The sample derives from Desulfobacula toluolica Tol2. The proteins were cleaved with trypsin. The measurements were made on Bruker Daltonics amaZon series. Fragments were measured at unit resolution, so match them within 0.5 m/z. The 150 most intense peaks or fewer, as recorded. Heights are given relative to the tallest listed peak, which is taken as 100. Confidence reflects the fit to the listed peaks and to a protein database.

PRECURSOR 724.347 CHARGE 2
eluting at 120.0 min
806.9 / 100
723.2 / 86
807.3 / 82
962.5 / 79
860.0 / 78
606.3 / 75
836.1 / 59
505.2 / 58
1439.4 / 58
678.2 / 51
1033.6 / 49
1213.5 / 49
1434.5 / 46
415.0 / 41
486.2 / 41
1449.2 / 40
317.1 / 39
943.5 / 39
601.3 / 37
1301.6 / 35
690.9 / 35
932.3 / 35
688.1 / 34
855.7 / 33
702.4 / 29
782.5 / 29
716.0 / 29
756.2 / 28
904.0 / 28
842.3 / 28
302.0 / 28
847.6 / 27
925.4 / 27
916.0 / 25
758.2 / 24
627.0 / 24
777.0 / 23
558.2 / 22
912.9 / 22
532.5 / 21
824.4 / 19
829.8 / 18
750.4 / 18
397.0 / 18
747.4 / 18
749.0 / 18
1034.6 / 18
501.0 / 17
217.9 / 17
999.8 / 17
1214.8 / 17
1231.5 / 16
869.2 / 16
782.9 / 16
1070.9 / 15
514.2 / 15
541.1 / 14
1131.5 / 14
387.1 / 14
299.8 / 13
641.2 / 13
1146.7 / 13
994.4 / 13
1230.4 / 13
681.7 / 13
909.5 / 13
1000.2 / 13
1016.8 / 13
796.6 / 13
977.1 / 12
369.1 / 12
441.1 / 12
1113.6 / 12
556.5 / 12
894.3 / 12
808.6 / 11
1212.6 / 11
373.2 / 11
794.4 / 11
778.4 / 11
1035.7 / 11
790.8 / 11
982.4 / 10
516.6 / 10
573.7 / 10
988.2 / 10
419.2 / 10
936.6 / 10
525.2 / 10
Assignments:
y2	217.9
b3	302.0
y3	317.1
a4	387.1
b4-H2O	397.0
b4	415.0
b5	486.2
y5	505.2
b6	601.3
y6	606.3
b8-H2O	824.4
b8	842.3
b9-H2O	925.4
b9	943.5
y9	962.5
b10-H2O	982.4
y10	1033.6
y10 isotope	1034.6
b11	1131.5
y11	1146.7
b12-H2O	1212.6
b12	1230.4
b13	1301.6
Proposed peptide: N(deam)GEIADQITGMVAK, confident
Molecular formula: C60H102N16O23S; Explained intensity: 31%; Protein match: Thioredoxin (trxA, K0NC79); Protein's organism: Desulfobacula toluolica; Order taken from the database: N1-E3, Q7-I8, G10-M11